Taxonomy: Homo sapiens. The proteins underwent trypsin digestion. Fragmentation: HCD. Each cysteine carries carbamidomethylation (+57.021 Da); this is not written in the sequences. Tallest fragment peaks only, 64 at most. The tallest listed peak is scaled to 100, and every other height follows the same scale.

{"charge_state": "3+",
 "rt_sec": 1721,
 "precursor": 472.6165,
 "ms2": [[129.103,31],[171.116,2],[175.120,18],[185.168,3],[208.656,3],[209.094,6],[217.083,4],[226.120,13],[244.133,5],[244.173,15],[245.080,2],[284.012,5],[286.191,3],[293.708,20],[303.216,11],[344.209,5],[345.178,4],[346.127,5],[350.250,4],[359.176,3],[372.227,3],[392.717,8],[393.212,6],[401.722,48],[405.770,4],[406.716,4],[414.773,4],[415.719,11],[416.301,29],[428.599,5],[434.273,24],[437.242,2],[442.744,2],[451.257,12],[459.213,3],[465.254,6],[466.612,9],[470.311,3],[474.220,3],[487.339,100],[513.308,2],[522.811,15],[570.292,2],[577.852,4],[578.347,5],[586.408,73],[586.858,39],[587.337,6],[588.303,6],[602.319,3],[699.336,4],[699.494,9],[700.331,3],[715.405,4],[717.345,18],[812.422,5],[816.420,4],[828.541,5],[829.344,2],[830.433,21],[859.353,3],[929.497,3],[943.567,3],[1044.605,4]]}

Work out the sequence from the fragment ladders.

For the precursor at m/z 472.6165 in charge state 3+, the neutral mass is 1414.828 Da.

y ladder as read from the C-terminus, with water plus a proton (19.018) as the base:
y1 175.120: +156.102 = R
y2 303.216: +128.096 = K
y3 416.301: +113.085 = L/I
y4 487.339: +71.038 = A
y5 586.408: +99.069 = V
y6 699.494: +113.086 = L/I
y7 828.541: +129.047 = E
y8 943.567: +115.026 = D
y9 1044.605: +101.038 = T
Whole peptide (MH+) minus the last y ion: 371.23 = an open gap

The b-ion series, read from the N-terminus, with a start of 1.007 (one proton):
b2 244.133: +243.126 = maybe D + K, or R + S; order not shown
b3 372.227: +128.094 = K
b5 588.303: +216.076 = maybe D + T, or E + S; order not shown
b6 717.345: +129.042 = E
b7 830.433: +113.088 = L/I
b8 929.497: +99.064 = V

Result: <gap 243.126>KTDELVALKR, incomplete where a mass is shown. Mass does not tell L from I, so L stands for either.

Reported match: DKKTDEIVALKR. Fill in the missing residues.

The gap of 243.126 is DK, calculated 243.122.
Total: 1414.814 Da calculated, 1414.828 Da from the precursor.

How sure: 99%
Peak annotations: 175.120 y1, 303.216 y2, 416.301 y3, 208.656 y3 2+, 487.339 y4, 244.173 y4 2+, 586.408 y5, 293.708 y5 2+, 699.494 y6, 350.250 y6 2+, 828.541 y7, 414.773 y7 2+, 943.567 y8, 1044.605 y9, 522.811 y9 2+, 586.858 y10 2+, 434.273 y11 3+, 244.133 b2, 372.227 b3, 588.303 b5, 717.345 b6, 359.176 b6 2+, 830.433 b7, 415.719 b7 2+, 929.497 b8, 465.254 b8 2+, 286.191 y2-NH3, 470.311 y4-NH3, 405.770 y7-H2O 2+, 577.852 y10-H2O 2+, 578.347 y10-NH3 2+, 226.120 b2-H2O, 570.292 b5-H2O, 699.336 b6-H2O, 812.422 b7-H2O, 406.716 b7-H2O 2+, 466.612 precursor-H2O 3+, 171.116 internal VA, 217.083 internal TD, 245.080 internal DE, 345.178 internal KTD, 346.127 internal TDE, 459.213 internal TDEI, 474.220 internal KTDE